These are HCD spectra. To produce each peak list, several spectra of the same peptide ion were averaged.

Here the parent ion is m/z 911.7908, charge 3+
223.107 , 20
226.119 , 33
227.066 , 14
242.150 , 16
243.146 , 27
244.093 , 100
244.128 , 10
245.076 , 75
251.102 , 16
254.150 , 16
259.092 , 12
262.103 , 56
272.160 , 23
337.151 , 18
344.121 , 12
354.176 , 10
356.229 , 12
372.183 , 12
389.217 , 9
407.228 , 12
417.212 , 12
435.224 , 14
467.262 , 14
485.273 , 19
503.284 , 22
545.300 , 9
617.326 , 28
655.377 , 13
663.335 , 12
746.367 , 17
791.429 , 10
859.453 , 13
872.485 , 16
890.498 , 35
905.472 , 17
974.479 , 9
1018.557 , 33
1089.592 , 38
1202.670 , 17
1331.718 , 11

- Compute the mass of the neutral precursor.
  Computed: 2732.351 Da. Method: (m/z − 1.00728) × 3.

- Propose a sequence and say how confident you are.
  LASYLDKVQALEEANNDLENKIQD
Probability correct: 99%

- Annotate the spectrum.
  223.107	internal SY-CO
242.150	internal IQ
243.146	internal NK
244.093	y2-H2O
244.128	internal DK
245.076	y2-NH3
251.102	internal SY
254.150	b3-H2O
259.092	internal EE
262.103	y2
272.160	b3
344.121	internal NND
354.176	internal ENK-H2O
356.229	internal KVQ
372.183	internal ENK
407.228	a4
417.212	b4-H2O
435.224	b4
485.273	y4-H2O
503.284	y4
545.300	b10^2+
617.326	y5
663.335	b6
746.367	y6
791.429	b7
859.453	y7
872.485	b8-H2O
890.498	b8
974.479	y8
1018.557	b9
1089.592	b10
1202.670	b11
1331.718	b12